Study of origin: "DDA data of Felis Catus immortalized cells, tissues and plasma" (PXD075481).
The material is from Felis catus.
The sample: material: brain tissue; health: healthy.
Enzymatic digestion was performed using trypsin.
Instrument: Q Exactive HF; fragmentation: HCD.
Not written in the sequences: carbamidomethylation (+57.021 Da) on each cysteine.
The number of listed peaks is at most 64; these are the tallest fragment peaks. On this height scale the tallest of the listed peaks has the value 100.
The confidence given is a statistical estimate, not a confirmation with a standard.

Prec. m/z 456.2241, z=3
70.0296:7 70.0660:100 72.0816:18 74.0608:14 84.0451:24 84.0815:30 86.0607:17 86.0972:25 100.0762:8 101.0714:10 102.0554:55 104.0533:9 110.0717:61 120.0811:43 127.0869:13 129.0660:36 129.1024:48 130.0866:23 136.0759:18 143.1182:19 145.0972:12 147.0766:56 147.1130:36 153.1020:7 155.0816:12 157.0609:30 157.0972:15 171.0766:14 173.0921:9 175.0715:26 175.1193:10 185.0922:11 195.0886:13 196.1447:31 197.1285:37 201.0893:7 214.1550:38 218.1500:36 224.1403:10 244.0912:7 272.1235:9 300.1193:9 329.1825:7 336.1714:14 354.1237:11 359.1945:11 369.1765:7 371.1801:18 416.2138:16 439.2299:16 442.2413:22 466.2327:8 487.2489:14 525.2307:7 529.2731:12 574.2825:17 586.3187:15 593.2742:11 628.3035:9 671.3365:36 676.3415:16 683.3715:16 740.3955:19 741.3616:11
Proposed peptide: SSSPMHGPPAAEAK - 99%
PTMs: none; Molecular formula: C57H91N17O20S; Calculated monoisotopic mass: 1365.6347 Da; Error: +11.5 ppm; Matched intensity: 49%; Bonds covered: 7 of 13; From protein: Wiskott-Aldrich syndrome protein family member (WASF3, A0ABI7Z6V9); Protein's organism: Felis catus; Observed mass: 1365.650 Da; Residues whose order the peaks leave open: S3-M5, P9-E12
Fragment assignments: 70.0660 -> immonium P, 74.0608 -> y1++, 84.0451 -> immonium E-H2O, 84.0815 -> immonium K-NH3, 102.0554 -> immonium E, 104.0533 -> immonium M, 110.0717 -> immonium H, 129.1024 -> y1-H2O, 130.0866 -> y1-NH3, 147.0766 -> a2, 147.1130 -> y1, 157.0609 -> b2-H2O, 175.0715 -> b2, 218.1500 -> y2, 244.0912 -> b3-H2O, 272.1235 -> internal SSP, 329.1825 -> y3-H2O, 369.1765 -> internal PAAE, 439.2299 -> y9++, 466.2327 -> internal PPAAE, 586.3187 -> y6, 683.3715 -> y7, 740.3955 -> y8